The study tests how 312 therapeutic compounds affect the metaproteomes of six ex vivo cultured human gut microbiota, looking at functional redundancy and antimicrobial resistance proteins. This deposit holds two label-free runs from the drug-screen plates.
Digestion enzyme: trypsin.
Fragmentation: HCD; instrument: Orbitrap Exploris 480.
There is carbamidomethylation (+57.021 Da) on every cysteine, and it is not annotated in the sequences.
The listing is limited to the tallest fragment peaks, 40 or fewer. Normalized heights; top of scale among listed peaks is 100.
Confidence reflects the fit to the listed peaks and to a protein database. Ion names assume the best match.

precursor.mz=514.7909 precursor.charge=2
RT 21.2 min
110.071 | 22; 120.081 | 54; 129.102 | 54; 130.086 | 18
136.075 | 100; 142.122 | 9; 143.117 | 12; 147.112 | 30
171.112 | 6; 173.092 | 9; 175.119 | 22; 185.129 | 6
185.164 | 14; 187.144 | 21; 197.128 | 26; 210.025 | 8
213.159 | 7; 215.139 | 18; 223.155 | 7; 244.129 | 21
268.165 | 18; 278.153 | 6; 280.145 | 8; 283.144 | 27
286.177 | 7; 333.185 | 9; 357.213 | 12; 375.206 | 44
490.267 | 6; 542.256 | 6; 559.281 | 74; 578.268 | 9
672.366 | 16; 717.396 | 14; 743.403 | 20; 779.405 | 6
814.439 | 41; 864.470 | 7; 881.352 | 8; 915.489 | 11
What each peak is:
- 175.12: y_1
- 333.19: y_3
- 559.28: y_5
- 280.15: y_5++
- 672.37: y_6
- 743.40: y_7
- 814.44: y_8
- 915.49: y_9
- 215.14: b_2
- 286.18: b_3
- 357.21: b_4
- 542.26: y_5-NH3
- 197.13: b_2-H2O
- 268.17: b_3-H2O
- 187.14: a_2
- 244.13: internal TAA
Top hit: LTAALPETGR (99%)
PTMs: none
Elemental formula: C44H77N13O15
Error: +1.0 ppm
Observed mass: 1027.567 Da